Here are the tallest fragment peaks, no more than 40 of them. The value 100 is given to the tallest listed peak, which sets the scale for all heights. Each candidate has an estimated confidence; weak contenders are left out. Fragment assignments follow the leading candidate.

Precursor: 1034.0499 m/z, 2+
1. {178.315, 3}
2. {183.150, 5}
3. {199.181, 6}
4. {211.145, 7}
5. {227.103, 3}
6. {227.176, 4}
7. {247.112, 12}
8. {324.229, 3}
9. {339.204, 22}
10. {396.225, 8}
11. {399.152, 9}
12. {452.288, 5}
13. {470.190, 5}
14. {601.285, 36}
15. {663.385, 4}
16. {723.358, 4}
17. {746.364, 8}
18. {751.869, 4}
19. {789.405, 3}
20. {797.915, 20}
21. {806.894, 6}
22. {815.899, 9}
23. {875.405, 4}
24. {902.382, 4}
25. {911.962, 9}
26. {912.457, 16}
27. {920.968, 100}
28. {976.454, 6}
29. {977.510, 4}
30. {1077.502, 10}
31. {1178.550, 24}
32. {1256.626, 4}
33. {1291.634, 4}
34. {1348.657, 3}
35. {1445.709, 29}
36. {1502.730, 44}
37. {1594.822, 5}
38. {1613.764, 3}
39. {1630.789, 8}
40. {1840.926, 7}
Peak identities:
m/z 247.11: y2
m/z 746.36: y6
m/z 875.41: y7
m/z 976.45: y8
m/z 1077.50: y9
m/z 1178.55: y10
m/z 1291.63: y11
m/z 1348.66: y12
m/z 1445.71: y13
m/z 723.36: y13++
m/z 1502.73: y14
m/z 751.87: y14++
m/z 1630.79: y15
m/z 815.90: y15++
m/z 1840.93: y17
m/z 920.97: y17++
m/z 977.51: y18++
m/z 227.18: b2
m/z 324.23: b3
m/z 1613.76: y15-NH3
m/z 806.89: y15-H2O++
m/z 911.96: y17-H2O++
m/z 912.46: y17-NH3++
m/z 199.18: a2
m/z 183.15: internal IP-CO
m/z 211.15: internal IP
m/z 339.20: internal PLQ
m/z 396.23: internal PLQG
m/z 452.29: internal IPLQ
Possible identities:
1. IIPLQGPGLTTTESRQQPM (confidence 0.99)
Mods: none; Explained intensity: 80%; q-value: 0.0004; Protein: Lysosomal alpha-glucosidase (GAA, P10253); Residues: 823-841; Taxon: Homo sapiens; Precursor neutral mass: 2066.085 Da; Specificity: one end was not made by the enzyme; Residues whose order the peaks leave open: S14-Q17, P18-M19

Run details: The sample was prepared from Homo sapiens. The protease here was chymotrypsin. The technique used to fragment the peptides was HCD.